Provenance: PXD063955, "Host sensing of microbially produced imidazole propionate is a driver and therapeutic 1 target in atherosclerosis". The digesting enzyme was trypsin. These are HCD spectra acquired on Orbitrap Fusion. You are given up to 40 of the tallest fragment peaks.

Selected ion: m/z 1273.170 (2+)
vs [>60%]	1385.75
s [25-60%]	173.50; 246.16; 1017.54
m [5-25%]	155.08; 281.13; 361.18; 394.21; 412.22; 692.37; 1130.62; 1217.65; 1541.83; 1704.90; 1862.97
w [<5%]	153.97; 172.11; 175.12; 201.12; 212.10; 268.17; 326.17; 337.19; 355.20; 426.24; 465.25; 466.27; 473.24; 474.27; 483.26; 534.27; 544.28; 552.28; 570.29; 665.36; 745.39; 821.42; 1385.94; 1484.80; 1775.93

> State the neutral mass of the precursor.
2544.325 Da. Working: subtract the proton mass 1.00728 from the m/z, then multiply by 2.

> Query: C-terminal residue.
Arginine [R].

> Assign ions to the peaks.
175.12 y1 | 246.16 y2 | 361.18 y3 | 474.27 y4 | 692.37 y6 | 821.42 y7 | 1017.54 y9 | 1130.62 y10 | 1217.65 y11 | 1385.75 y13 | 1541.83 y15 | 1704.90 y16 | 1775.93 y17 | 1862.97 y18 | 201.12 b2 | 570.29 b7 | 552.28 b7-H2O | 665.36 b8-H2O | 155.08 int(GP) | 212.10 int(GPG) | 268.17 int(PGL) | 326.17 int(PVE) | 355.20 int(PGLS) | 426.24 int(PGLSA) | 466.27 int(PASLP) | 473.24 int(PVEF) | 544.28 int(PVEFA)

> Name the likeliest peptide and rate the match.
1. VTASGPGLSAYGVPASLPVEFAIDAR (prob. 0.99)

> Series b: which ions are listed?
b2 and b7.

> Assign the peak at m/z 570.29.
The annotation at m/z 570.29 is b7, which stands for the first 7 residues (VTASGPG), charge 1+.